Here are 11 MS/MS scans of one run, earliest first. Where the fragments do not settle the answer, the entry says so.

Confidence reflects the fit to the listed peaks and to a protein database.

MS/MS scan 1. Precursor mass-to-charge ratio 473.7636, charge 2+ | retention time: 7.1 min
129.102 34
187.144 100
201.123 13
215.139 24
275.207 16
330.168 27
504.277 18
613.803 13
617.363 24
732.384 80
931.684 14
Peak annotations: a2 = 187.144, y7 = 732.384, y1-H2O = 129.102, b3 = 330.168, b2 = 215.139, y6 = 617.363, y5 = 504.277, y2 = 275.207
Possible peptides:
1) TLDIGGDKK | almost certain, 99%
Mods: none
Monoisotopic mass: 945.5131 Da

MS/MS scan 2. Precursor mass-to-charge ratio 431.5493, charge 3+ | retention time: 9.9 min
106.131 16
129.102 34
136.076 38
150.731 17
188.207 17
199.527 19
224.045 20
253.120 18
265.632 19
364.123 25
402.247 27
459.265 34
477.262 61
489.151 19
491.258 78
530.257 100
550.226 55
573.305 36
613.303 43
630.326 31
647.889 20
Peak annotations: b5 = 550.226, y7-NH3 = 613.303, y6 = 573.305, y5 = 459.265, y7 = 630.326, y4 = 402.247, b3-H2O = 364.123
Possible peptides:
1) EHDPALGNGGLGR | highly likely, 90%
Mods: none
Monoisotopic mass: 1291.6269 Da

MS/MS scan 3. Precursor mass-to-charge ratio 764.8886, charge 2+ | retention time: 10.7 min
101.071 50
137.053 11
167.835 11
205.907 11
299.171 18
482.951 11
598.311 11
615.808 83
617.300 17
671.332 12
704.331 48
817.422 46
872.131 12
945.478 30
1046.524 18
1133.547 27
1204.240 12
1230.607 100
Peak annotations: y12 = 1230.607, y12^2 = 615.808, Q immonium = 101.071, y7 = 704.331, y8 = 817.422, y9 = 945.478, y11 = 1133.547, b3 = 299.171, y10 = 1046.524, y6 = 617.300
Possible peptides:
1) LGQPSTQLSGGEAQR | almost certain, 99%
Mods: none
Monoisotopic mass: 1527.7641 Da

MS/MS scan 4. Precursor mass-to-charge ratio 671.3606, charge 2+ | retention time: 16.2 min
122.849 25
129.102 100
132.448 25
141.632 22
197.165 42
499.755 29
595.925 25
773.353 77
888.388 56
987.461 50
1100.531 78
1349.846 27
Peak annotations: y10 = 1100.531, y7 = 773.353, y8 = 888.388, y9 = 987.461
Possible peptides:
1) KIIVDTYGGYGR | highly likely, 90%
Mods: none
Monoisotopic mass: 1340.7089 Da

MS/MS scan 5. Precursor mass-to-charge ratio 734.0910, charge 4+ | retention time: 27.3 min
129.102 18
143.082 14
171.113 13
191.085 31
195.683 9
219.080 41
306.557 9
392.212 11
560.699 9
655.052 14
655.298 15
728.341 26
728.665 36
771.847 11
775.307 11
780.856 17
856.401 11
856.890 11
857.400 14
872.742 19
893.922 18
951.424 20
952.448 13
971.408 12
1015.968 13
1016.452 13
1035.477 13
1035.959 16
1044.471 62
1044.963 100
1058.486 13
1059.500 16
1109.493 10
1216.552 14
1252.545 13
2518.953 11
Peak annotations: b2 = 219.080, a2 = 191.085, y25^3 = 872.742, y1-H2O = 129.102, y23^2 = 1216.552, y19^2 = 1058.486, y8 = 971.408, y7 = 856.401
Possible peptides:
1) SMVPSGASTGAFEAVELRDGDDSRYMGK | about even, 60%

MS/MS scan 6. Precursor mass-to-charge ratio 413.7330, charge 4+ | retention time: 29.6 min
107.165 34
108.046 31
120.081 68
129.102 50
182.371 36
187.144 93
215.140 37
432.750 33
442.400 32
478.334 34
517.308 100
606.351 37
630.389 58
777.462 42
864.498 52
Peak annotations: y4 = 517.308, F immonium = 120.081, y5 = 630.389, y7 = 864.498, y6 = 777.462, y7^2 = 432.750
Possible peptides:
1) VLNDKFASFIDKVR | highly likely, 90%
Mods: none
Monoisotopic mass: 1650.9093 Da

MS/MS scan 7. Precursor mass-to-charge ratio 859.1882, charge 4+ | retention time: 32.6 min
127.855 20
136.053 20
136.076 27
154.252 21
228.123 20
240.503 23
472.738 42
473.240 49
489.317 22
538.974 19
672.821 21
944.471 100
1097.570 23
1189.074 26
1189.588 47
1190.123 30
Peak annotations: y9 = 944.471, y9^2 M+1 = 473.240, y9^2 = 472.738, Y immonium = 136.076, b22^2 = 1189.074
Possible peptides:
1) KIVLTSEQIEGDADRVSVSYEGLPDDLSVGNK | about even, 60%

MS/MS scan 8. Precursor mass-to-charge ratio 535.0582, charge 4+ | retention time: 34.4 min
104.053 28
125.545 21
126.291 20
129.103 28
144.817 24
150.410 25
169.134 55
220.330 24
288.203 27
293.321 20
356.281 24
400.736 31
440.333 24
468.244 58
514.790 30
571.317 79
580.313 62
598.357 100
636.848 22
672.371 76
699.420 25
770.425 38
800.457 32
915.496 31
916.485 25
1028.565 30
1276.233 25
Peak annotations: b5 = 598.357, y5 = 571.317, y12^2 = 672.371, y10^2 = 580.313, b4-NH3 = 468.244, y14^2 = 770.425, y7 = 800.457, y8 = 915.496, y7^2 = 400.736, y9^2 = 514.790, y9 = 1028.565, M immonium = 104.053, y2 = 288.203, y6 = 699.420, b17-H2O^2 = 916.485, y11^2 = 636.848
Possible peptides:
1) KELNIPVALMLDTKGPEIR | almost certain, 99%
Mods: none
Monoisotopic mass: 2136.1977 Da

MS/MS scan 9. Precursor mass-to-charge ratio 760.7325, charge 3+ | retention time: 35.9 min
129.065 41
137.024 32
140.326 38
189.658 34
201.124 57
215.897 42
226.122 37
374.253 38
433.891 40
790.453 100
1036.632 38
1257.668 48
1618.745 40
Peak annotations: y7 = 790.453, b2 = 201.124, y11 = 1257.668
Possible peptides:
1) VTIDDKSYTPQEISAMILQK | about even, 60%

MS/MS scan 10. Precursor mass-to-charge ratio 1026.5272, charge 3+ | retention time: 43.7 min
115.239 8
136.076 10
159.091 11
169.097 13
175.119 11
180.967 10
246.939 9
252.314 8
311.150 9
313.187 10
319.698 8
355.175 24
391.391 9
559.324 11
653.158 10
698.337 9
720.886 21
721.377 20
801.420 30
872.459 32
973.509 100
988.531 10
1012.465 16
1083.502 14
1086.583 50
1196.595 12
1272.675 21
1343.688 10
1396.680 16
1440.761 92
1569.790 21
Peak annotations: y9 = 973.509, y13 = 1440.761, y10 = 1086.583, y8 = 872.459, y7 = 801.420, internal PAW = 355.175, y13^2 = 720.886, y14 = 1569.790, y11 = 1272.675, b9 = 1012.465, b10 = 1083.502, internal PA = 169.097, b11 = 1196.595, W immonium = 159.091, y1 = 175.119, y5 = 559.324, Y immonium = 136.076, internal AIQ = 313.187, y12 = 1343.688, b13^2 = 698.337
Possible peptides:
1) GNKITYGDYAIQALEPAWITANQIEAAR | almost certain, 99%
Mods: none
Monoisotopic mass: 3076.5618 Da

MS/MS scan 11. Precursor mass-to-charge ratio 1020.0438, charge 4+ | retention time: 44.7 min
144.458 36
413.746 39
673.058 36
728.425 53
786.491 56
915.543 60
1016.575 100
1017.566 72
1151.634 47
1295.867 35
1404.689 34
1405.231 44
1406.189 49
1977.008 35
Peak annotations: y9 = 1016.575, y8 = 915.543, y7 = 786.491, b7 = 728.425
Possible peptides:
1) KGSITQIPILSMPEDDKTHPIPDLTGYITEGQIILSR | about even, 60%

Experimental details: Sample species: Eubacterium maltosivorans. Cell pellets were sonicated, reduced (DTT), denatured (urea), alkylated (acrylamide), cleaned up by PAC on speedbeads, trypsin-digested overnight; peptides analysed by nanoLC-MS/MS on an Orbitrap Exploris 480. Digested with trypsin. MS/MS on Orbitrap Exploris 480, fragmentation by HCD.